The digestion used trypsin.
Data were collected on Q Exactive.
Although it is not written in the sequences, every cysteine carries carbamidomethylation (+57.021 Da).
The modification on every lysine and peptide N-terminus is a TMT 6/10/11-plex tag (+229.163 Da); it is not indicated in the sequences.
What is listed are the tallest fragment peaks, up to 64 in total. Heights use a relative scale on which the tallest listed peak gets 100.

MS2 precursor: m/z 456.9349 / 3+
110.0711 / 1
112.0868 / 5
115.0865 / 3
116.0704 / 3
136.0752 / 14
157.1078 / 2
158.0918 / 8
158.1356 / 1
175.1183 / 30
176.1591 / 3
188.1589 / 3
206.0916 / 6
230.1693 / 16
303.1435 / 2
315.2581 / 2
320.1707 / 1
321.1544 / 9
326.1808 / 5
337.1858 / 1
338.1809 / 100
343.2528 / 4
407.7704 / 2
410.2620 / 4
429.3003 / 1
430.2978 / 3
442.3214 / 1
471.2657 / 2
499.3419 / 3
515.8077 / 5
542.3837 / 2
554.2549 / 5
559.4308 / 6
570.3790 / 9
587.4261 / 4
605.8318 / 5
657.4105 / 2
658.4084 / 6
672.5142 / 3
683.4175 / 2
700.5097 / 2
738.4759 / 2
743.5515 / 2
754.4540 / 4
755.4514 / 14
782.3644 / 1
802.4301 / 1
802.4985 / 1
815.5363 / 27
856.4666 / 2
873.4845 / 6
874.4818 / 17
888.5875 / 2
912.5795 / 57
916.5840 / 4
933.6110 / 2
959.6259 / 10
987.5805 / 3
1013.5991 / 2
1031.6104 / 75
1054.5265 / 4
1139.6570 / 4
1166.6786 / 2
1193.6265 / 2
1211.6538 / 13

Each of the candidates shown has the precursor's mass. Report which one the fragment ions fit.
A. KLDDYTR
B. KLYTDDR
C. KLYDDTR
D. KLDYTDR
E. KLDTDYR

The answer is E. Matches (b and y ions) = 6 for A, 4 for B, 4 for C, 6 for D and 9 for E.

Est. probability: 99%
Peak identities: y2 (338.1809); b5 (1031.6104); y1 (175.1183); b3 (815.5363); whole tag (230.1693); Y immonium (136.0752); y2-NH3 (321.1544); y1-NH3 (158.0918); a1 (559.4308); R-NH3 immonium (112.0868); y4 (554.2549); b1 (587.4261); b4 (916.5840); a2 (672.5142); a4 (888.5875); b2 (700.5097); y1-H2O (157.1078); b5-H2O (1013.5991); y6 (782.3644); y2-H2O (320.1707)